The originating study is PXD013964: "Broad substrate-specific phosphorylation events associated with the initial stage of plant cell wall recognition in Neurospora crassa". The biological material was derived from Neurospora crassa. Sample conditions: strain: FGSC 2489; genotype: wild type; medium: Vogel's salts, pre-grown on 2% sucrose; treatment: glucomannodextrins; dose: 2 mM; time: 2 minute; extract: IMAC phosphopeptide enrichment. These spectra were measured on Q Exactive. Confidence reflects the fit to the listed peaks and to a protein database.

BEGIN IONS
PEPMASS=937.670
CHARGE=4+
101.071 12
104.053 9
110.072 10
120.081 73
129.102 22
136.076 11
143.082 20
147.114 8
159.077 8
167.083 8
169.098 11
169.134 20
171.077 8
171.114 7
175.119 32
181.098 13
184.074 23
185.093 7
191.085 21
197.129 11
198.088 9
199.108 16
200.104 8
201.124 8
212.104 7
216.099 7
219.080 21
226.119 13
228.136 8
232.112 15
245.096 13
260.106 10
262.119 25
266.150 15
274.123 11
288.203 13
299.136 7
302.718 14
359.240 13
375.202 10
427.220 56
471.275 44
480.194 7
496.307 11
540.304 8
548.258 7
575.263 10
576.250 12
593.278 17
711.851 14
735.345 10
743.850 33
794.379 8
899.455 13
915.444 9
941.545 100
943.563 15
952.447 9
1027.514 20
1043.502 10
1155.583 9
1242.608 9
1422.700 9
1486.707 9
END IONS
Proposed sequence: unassigned
Precursor neutral mass: 3746.651 Da